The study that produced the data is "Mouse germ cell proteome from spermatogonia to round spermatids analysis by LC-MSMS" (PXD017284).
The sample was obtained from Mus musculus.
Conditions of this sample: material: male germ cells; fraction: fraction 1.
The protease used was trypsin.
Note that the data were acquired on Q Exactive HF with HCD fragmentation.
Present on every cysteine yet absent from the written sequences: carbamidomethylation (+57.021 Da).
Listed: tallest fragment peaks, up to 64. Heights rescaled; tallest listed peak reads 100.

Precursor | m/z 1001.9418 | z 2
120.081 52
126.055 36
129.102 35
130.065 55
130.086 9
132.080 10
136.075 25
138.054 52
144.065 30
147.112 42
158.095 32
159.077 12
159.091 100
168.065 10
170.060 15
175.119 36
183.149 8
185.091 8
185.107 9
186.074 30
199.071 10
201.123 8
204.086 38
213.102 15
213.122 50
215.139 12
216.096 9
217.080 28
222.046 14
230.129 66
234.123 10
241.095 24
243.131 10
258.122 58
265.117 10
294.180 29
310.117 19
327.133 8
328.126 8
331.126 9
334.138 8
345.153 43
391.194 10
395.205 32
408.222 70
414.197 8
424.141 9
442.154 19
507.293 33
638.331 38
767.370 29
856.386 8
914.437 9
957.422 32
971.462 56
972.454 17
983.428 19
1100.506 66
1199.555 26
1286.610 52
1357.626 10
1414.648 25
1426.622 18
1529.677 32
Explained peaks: 147.112 is y1 +K | 294.180 is y2 +F | 408.222 is y3 +N | 507.293 is y4 +V | 638.331 is y5 +M | 767.370 is y6 +E | 914.437 is y7 +F | 971.462 is y8 +G | 1100.506 is y9 +E | 1199.555 is y10 +V | 1286.610 is y11 +S | 1357.626 is y12 +A | 1414.648 is y13 +G | 1529.677 is y14 +N(deam) | 258.122 is b2 +WA | 345.153 is b3 +S | 129.102 is y1-H2O | 130.086 is y1-NH3 | 391.194 is y3-NH3 | 230.129 is a2 | 159.077 is int(AS) | 199.071 is int(SE-H2O) | 216.096 is int(GAS) | 217.080 is int(SE) | 331.126 is int(N(deam)GAS) | 334.138 is int(EGF) | 120.081 is imm F | 159.091 is imm W
Assignment: WASEN(deam)GASVEGFEMVNFK 99%
Modified residues: deamidation on N5 | Calculated monoisotopic mass: 2001.8778 Da | Protein match: Actin-histidine N-methyltransferase (Setd3, Q91WC0) | Organism: Mus musculus | Observed mass: 2001.869 Da | Order not shown by the fragments: W1-A2